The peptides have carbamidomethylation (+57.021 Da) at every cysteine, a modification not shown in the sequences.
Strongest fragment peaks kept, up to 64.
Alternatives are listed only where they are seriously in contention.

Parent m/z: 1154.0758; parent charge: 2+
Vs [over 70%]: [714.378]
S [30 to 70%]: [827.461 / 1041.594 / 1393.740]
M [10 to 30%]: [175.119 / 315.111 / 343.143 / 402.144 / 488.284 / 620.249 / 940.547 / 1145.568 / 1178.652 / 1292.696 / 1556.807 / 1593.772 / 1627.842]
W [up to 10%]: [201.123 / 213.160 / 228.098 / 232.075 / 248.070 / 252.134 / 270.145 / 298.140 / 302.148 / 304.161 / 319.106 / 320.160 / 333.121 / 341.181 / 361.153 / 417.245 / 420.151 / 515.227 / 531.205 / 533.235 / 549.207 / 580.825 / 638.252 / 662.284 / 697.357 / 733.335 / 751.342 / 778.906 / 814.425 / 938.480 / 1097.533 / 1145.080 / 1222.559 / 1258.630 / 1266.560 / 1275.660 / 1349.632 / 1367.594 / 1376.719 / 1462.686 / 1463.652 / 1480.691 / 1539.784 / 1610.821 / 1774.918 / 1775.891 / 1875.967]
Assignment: ISCATFAYTNHTILPEALER
Posterior probability: 0.99
Modifications: only the fixed ones
Monoisotopic mass: 2306.1365 Da
Precursor mass error: +0.2 ppm
Intensity explained: 86%
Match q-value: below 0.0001
Taxon: Echinococcus multilocularis
Fragment assignments: 175.119: y1 | 201.123: b2 | 232.075: CA internal | 248.070: SC internal | 298.140: PEA internal | 302.148: ATF-H2O internal | 304.161: y2 | 315.111: CAT-H2O internal | 319.106: SCA internal | 320.160: ATF internal | 333.121: CAT internal | 343.143: b3-H2O | 361.153: b3 | 417.245: y3 | 420.151: SCAT internal | 488.284: y4 | 515.227: b5-H2O | 533.235: b5 | 580.825: y10-H2O^2+ | 697.357: y6-NH3 | 714.378: y6 | 733.335: b7-H2O | 751.342: b7 | 778.906: y13^2+ | 814.425: y14^2+ | 827.461: y7 | 938.480: y16^2+ | 940.547: y8 | 1041.594: y9 | 1097.533: y19^2+ | 1145.568: p-NH3^2+ | 1178.652: y10 | 1266.560: b11 | 1275.660: y11-NH3 | 1292.696: y11 | 1367.594: b12 | 1376.719: y12-NH3 | 1393.740: y12 | 1462.686: b13-H2O | 1463.652: b13-NH3 | 1480.691: b13 | 1539.784: y13-NH3 | 1556.807: y13 | 1593.772: b14 | 1610.821: y14-NH3 | 1627.842: y14 | 1774.918: y15 | 1875.967: y16

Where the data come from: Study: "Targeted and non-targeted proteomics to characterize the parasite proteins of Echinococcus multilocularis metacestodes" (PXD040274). The analysed material came from Echinococcus multilocularis. Sample conditions: material: metacestode vesicle tissue; method: nanoLC C18, Q Exactive, data-dependent label-free. Proteolysis was carried out with trypsin. Method used for fragmentation: HCD.